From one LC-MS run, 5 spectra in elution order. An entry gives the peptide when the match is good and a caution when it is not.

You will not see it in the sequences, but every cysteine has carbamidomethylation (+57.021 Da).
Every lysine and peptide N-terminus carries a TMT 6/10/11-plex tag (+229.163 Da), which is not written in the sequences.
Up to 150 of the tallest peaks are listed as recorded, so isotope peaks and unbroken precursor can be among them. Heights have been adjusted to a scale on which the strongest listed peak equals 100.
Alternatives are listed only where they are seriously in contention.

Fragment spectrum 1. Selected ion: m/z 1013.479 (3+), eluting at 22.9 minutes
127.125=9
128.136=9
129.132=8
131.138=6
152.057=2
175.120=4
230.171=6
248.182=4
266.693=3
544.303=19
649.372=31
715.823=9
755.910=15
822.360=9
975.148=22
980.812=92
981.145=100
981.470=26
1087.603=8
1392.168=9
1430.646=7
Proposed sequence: RSEACPCQPDSGS[Phospho]PLPAEEEKR
Estimated confidence: 50%
Alternatives: RSEACPCQPDS[Phospho]GSPLPAEEEKR (confidence 10%); anything else (confidence 40%)
The fragments leave the site open.
Observed mass: 3037.415 Da
Ions assigned, assuming the first:
981.145	prec-H3PO4+++ isotope
980.812	prec-H3PO4+++
649.372	y9++
544.303	y7++
755.910	y12-H3PO4++
128.136	reporter ion
822.360	b13-H3PO4++
127.125	reporter ion
715.823	b10++
1087.603	y7
129.132	reporter ion
1430.646	b10
131.138	reporter ion
230.171	whole tag
175.120	y1
266.693	y2++

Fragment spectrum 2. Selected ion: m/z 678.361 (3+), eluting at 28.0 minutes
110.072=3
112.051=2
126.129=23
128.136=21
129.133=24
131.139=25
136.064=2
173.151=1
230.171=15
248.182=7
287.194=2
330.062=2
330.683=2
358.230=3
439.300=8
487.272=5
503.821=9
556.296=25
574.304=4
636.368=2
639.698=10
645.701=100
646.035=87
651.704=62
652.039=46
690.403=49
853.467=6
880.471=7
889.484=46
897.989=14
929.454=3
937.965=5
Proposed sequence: GAES[Phospho]PFEEKSGK
Estimated confidence: 99%
Mods: phosphorylation on S4 | Monoisotopic mass: 2032.0487 Da | Matched intensity: 64% | Backbone bonds with an ion: 6 of 11 | Observed mass: 2032.061 Da
Ions assigned:
645.701	prec-H3PO4+++
646.035	prec-H3PO4+++ isotope
690.403	y8++
131.139	reporter ion
556.296	b4-H3PO4
129.133	reporter ion
126.129	reporter ion
128.136	reporter ion
230.171	whole tag
503.821	y5++
439.300	y4++
487.272	b3
929.454	b7-H3PO4
358.230	b2
287.194	b1

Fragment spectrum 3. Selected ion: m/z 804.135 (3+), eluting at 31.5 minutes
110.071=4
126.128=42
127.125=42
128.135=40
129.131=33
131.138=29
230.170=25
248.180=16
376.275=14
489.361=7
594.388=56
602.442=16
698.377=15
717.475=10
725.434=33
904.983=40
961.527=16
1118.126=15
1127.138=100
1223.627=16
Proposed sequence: KKQDFDEDDILK
Estimated confidence: 99%
Mods: only the fixed ones | Monoisotopic mass: 2409.3927 Da | Matched intensity: 71% | Backbone bonds with an ion: 6 of 11 | Observed mass: 2409.383 Da
Ions assigned:
594.388	b4++
126.128	reporter ion
127.125	reporter ion
128.135	reporter ion
904.983	b9++
725.434	b6++
129.131	reporter ion
131.138	reporter ion
230.170	whole tag
602.442	y3
1223.627	y8
376.275	y1
717.475	y4
489.361	y2

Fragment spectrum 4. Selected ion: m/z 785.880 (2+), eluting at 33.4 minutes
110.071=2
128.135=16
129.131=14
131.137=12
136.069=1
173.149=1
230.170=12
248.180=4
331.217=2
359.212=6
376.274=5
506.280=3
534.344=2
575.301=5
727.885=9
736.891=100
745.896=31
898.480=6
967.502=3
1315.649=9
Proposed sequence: EFS[Phospho]GGSYSAK
Estimated confidence: 98%
Mods: phosphorylation on S3 | Monoisotopic mass: 1569.7482 Da | Matched intensity: 77% | Backbone bonds with an ion: 5 of 9 | Observed mass: 1569.745 Da
Ions assigned:
736.891	prec-H3PO4++
128.135	reporter ion
129.131	reporter ion
131.137	reporter ion
230.170	whole tag
359.212	b1
898.480	y7
575.301	b3-H3PO4
376.274	y1
967.502	y8-H3PO4
506.280	b2
534.344	y3
331.217	a1

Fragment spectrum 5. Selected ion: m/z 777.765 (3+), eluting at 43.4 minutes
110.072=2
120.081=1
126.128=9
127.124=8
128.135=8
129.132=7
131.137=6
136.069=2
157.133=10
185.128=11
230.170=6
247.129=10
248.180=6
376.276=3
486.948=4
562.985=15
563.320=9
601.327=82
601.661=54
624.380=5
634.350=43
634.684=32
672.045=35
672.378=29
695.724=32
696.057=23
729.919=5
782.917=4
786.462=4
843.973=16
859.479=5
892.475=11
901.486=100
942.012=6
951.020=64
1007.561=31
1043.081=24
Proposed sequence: SRIEQKEELDDVIALD
Estimated confidence: 90%
Mods: only the fixed ones | Monoisotopic mass: 2330.2735 Da | Matched intensity: 46% | Backbone bonds with an ion: 7 of 15 | Observed mass: 2330.273 Da
Ions assigned:
901.486	b11++
951.020	b12++
1007.561	b13++
1043.081	b14++
843.973	b10++
892.475	b11-H2O++
185.128	internal IA
157.133	internal IA-CO
247.129	y2
126.128	reporter ion
128.135	reporter ion
127.124	reporter ion
129.132	reporter ion
230.170	whole tag
942.012	b12-H2O++
131.137	reporter ion
729.919	b8++
786.462	b9++

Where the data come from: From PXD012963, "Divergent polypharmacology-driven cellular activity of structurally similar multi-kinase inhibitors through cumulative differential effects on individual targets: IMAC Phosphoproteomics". Organism(s): Homo sapiens. The study compares two structurally related multi-kinase inhibitors, foretinib and cabozantinib, in lung cancer cells to explain their different anticancer activity. This dataset holds IMAC phosphoproteomics of H1155 cells treated with either drug or DMSO in duplicate, with all six samples combined in one TMT 6-plex pool and split into fractions. H1155 cells treated 3 h with 1 µM drug or DMSO; TMT 6-plex labelling, basic pH reversed-phase fractionation into 12 fractions, IMAC phosphopeptide enrichment; nano C18 LC, 120 min gradient, Q Exactive Plus data-dependent MS/MS. The enzyme used for digestion was trypsin.